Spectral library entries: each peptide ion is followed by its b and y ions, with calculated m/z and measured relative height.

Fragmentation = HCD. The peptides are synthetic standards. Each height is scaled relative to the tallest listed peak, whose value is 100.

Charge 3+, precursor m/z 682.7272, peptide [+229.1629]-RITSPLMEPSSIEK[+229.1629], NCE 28
300.705 1 = b3^2
309.705 1 = y3^2
344.221 3 = b4^2
376.276 18 = y1
386.271 1 = b1
445.263 53 = y6^2
449.290 11 = b6^2
505.318 33 = y2
509.785 2 = y7^2
514.810 23 = b7^2
579.331 100 = b8^2
618.402 11 = y3
627.858 12 = b9^2
671.374 15 = b10^2
687.435 3 = b4
705.434 16 = y4
714.890 11 = b11^2
771.432 5 = b12^2
792.466 12 = y5
835.953 3 = b13^2
889.519 38 = y6
897.572 4 = b6
1018.562 4 = y7
1028.612 6 = b7
1149.602 1 = y8
1157.655 15 = b8

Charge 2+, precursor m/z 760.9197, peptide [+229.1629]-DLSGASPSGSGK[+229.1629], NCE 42
345.197 90 = b1
376.276 29 = y1
433.297 20 = y2
458.281 25 = b2
520.329 16 = y3
545.313 24 = b3
577.351 13 = y4
602.335 34 = b4
664.383 13 = y5
673.372 37 = b5
760.404 38 = b6
761.435 100 = y6
848.468 19 = y7
919.505 7 = y8
944.489 7 = b8
976.526 10 = y9
1063.558 8 = y10

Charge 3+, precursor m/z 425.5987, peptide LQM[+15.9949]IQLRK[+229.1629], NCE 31
242.150 22 = b2
266.692 6 = y2^2
323.234 13 = y3^2
376.276 46 = y1
387.263 33 = y4^2
389.185 3 = b3
443.805 56 = y5^2
517.323 100 = y6^2
581.352 70 = y7^2
645.461 2 = y3

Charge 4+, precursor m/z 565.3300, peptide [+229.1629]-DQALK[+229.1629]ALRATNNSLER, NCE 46
175.119 100 = y1
304.162 10 = y2
345.197 27 = b1
417.246 5 = y3
452.291 3 = b8^3
473.256 22 = b2
504.278 13 = y4
507.821 36 = b5^2
509.652 2 = b10^3
543.340 19 = b6^2
544.293 25 = b3
547.666 11 = b11^3
585.681 10 = b12^3
587.320 3 = y10^2
599.882 8 = b7^2
614.691 3 = b13^3
618.321 9 = y5
622.839 2 = y11^2
638.708 4 = y15^3
657.377 14 = b4
695.400 4 = b15^3
732.363 6 = y6
801.468 2 = y12^2
820.996 3 = b11^2
833.411 6 = y7
878.018 2 = b12^2
904.448 9 = y8

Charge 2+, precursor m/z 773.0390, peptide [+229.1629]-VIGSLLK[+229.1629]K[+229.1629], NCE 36
329.239 100 = b1
376.276 69 = y1
442.323 45 = b2
499.344 15 = b3
523.871 4 = y5^2
552.381 13 = y6^2
585.405 16 = b7^2
586.376 22 = b4
608.923 30 = y7^2
699.460 20 = b5
733.534 32 = y2
812.544 18 = b6
846.618 24 = y3
959.702 14 = y4
1046.734 17 = y5
1103.755 77 = y6
1169.802 20 = b7
1216.839 93 = y7

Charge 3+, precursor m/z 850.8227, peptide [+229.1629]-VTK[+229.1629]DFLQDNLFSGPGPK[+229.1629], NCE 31
314.205 17 = y4^2
329.239 8 = b1
376.276 8 = y1
451.789 42 = b4^2
473.328 33 = y2
525.323 8 = b5^2
530.350 17 = y3
581.865 17 = b6^2
627.403 67 = y4
645.895 25 = b7^2
684.424 58 = y5
703.408 75 = b8^2
760.430 92 = b9^2
771.456 75 = y6
816.972 100 = b10^2
890.506 67 = b11^2
918.525 58 = y7
934.022 33 = b12^2
962.533 33 = b13^2
1031.609 8 = y8
1039.570 8 = b15^2
1111.615 17 = y16^2
1145.652 25 = y9
1260.679 8 = y10

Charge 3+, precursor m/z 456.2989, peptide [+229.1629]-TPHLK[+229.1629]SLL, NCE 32
132.102 3 = y1
245.186 3 = y2
283.168 100 = b3^2
331.218 29 = b1
332.218 4 = y3
339.710 18 = b4^2
428.271 7 = b2
470.313 3 = y6^2
518.339 18 = b5^2
518.839 14 = y7^2
561.855 8 = b6^2
565.330 45 = b3
618.397 3 = b7^2
678.414 3 = b4
689.476 30 = y4
802.560 18 = y5

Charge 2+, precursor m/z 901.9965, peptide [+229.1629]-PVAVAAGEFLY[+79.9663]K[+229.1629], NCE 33
376.276 76 = y1
426.291 60 = b2
497.328 81 = b3
596.397 100 = b4
619.305 28 = y2
667.434 58 = b5
732.389 24 = y3
738.471 46 = b6
795.493 10 = b7
879.458 47 = y4
924.535 34 = b8
1065.522 54 = y6
1071.604 24 = b9
1136.559 51 = y7
1184.688 18 = b10
1207.596 66 = y8
1306.665 22 = y9
1377.702 33 = y10

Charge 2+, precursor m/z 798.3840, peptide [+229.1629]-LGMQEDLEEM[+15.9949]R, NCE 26
175.119 20 = y1
322.154 35 = y2
343.254 34 = b1
400.276 9 = b2
451.197 16 = y3
531.316 14 = b3
580.240 3 = y4
659.375 10 = b4
693.324 56 = y5
788.417 16 = b5
808.351 8 = y6
903.444 100 = b6
937.393 4 = y7
1016.528 14 = b7
1065.452 5 = y8
1145.571 36 = b8
1196.492 3 = y9
1253.514 19 = y10
1274.614 51 = b9
1421.649 7 = b10

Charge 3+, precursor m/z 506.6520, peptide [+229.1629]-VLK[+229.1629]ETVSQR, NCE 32
175.119 70 = y1
303.178 5 = y2
329.239 24 = b1
390.210 5 = y3
400.294 14 = b3^2
442.323 11 = b2
464.815 35 = b4^2
489.278 11 = y4
515.339 100 = b5^2
538.817 22 = y7^2
564.873 73 = b6^2
590.326 27 = y5
595.359 78 = y8^2
608.389 73 = b7^2
672.419 86 = b8^2
719.368 16 = y6
1189.710 8 = y8

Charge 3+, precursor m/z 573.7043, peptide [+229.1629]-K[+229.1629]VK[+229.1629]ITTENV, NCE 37
118.086 21 = y1
232.129 33 = y2
294.218 24 = b1^2
343.752 12 = b2^2
522.381 61 = b3^2
578.923 39 = b4^2
587.428 15 = b1
629.447 42 = b5^2
679.971 39 = b6^2
686.497 6 = b2
744.492 100 = b7^2
801.513 70 = b8^2
1033.609 6 = y7
1132.677 3 = y8